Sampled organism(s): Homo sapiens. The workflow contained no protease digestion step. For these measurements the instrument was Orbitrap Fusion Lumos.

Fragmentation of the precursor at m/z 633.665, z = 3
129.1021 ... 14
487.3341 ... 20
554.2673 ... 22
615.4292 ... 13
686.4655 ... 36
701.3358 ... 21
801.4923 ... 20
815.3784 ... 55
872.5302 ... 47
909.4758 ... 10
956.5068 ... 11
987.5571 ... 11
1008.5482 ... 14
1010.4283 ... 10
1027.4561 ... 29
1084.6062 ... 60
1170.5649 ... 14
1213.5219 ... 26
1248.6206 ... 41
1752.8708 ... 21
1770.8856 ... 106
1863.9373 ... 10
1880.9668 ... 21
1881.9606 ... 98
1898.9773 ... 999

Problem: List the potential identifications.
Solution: RPANDFNPDADAKALRK (confidence 0.99)

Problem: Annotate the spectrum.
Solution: 1898.9773 precursor | 1084.6062 y10 | 815.3784 b7 | 872.5302 y8 | 686.4655 y6 | 1027.4561 b9 | 1213.5219 b11 | 554.2673 b5 | 1752.8708 b16 | 701.3358 b6 | 801.4923 y7 | 487.3341 y4 | 129.1021 y1-H2O | 615.4292 y5 | 987.5571 y9 | 1010.4283 b9-NH3

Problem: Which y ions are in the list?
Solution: y4, y5, y6, y7, y8, y9 and y10.

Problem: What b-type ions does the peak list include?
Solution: b5, b6, b7, b9, b11 and b16.

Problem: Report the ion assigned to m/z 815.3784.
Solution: The ion b7 gives the peak at m/z 815.3784; it corresponds to the first 7 residues (RPANDFN), charge 1+.